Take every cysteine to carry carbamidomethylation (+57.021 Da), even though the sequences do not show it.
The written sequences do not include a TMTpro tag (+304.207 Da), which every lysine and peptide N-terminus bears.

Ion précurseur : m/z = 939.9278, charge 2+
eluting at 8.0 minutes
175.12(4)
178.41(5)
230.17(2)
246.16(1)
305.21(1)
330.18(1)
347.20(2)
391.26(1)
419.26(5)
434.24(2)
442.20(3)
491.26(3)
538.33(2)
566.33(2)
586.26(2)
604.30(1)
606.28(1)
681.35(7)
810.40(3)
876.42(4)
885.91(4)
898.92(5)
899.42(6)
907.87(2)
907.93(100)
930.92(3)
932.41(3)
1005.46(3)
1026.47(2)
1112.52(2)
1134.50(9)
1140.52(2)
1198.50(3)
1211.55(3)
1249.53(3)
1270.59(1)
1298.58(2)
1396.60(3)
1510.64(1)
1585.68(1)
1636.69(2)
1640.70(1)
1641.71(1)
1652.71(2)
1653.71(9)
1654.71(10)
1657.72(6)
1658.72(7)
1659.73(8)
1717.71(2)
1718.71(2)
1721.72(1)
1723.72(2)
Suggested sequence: NFDEESNASM(+15.99)STAR
Confidence: almost certain, 99%
Modifications: oxidation on M10
Elemental formula: C69[13C]7H120N20[15N]2O31S
Mass error: +1.3 ppm
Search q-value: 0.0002
Species: Homo sapiens
Stretches of unproven order: E5-S6
Peak identities:
  175.12 y1+ +R
  246.16 y2+ +A
  347.20 y3+ +T
  434.24 y4+ +S
  1198.50 y11+
  419.26 b1+ +N
  566.33 b2+ +F
  681.35 b3+ +D
  810.40 b4+ +E
  1026.47 b6+ +ES
  1140.52 b7+ +N
  1211.55 b8+ +A
  1298.58 b9+ +S
  330.18 y3-NH3+
  604.30 y6-CH4SO+
  876.42 y9-CH4SO+
  1005.46 y10-CH4SO+
  1134.50 y11-CH4SO+
  1249.53 y12-CH4SO+
  1396.60 y13-CH4SO+
  391.26 a1+
  538.33 a2+
  1112.52 a7+
  1270.59 a9+
  907.93 precursor-CH4SO++
  930.92 precursor-H2O++
  305.21 cleaved tag

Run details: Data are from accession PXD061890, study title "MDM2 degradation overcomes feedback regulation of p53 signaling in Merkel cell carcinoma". Species: Homo sapiens. The protease used was trypsin. The spectra come from Orbitrap Fusion Lumos, and fragmentation was by HCD.